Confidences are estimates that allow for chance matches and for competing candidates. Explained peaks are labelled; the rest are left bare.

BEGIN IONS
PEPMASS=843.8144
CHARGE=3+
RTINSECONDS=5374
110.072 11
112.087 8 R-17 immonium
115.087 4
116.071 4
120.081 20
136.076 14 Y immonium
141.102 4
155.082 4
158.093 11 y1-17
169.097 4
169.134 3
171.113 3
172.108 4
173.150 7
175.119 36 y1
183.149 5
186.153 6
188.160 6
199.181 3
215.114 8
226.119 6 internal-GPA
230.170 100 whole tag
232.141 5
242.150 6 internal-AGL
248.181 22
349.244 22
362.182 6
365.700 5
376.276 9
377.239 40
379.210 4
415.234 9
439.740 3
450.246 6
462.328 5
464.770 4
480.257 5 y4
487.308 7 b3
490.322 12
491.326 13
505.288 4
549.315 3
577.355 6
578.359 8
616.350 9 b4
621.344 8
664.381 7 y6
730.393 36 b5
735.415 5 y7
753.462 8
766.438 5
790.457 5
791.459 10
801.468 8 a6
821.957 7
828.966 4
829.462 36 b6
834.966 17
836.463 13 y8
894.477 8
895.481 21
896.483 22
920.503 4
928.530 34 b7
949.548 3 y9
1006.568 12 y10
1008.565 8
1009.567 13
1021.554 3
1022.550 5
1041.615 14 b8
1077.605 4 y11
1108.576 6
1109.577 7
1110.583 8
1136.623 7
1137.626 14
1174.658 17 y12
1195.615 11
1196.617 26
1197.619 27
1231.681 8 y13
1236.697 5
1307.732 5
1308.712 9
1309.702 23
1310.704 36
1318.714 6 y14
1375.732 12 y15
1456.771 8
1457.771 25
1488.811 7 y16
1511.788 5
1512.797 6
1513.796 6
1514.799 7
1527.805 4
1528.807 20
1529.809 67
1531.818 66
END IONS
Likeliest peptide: [TMT6plex]-TGVENVVIIGSGPAGLTAAIYAAR
Confidence in the match: near certain
Alternative assignments: none close
Formula: C110[13C]4H190N29[15N]O34 | Error: +1.9 ppm | Share of listed intensity explained: 34% | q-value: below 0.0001 | Neutral mass: 2528.421 Da | Stretches of unproven order: T1-V3, A19-I20, Y21-A23

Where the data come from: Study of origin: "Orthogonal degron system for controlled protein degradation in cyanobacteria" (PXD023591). In terms of species, the sample is from Synechococcus elongatus PCC 7942 = FACHB-805. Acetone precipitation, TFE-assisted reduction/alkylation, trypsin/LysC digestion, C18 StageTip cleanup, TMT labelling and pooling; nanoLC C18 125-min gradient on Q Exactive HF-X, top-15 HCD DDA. Sample details: strain: PCC 7942; method: TMT labelling, nanoLC-MS/MS Q Exactive HF-X, HCD DDA; mixed conditions: uninduced, 2 h induced, 4 h induced degron system (3 replicates each). Digestion protease: trypsin.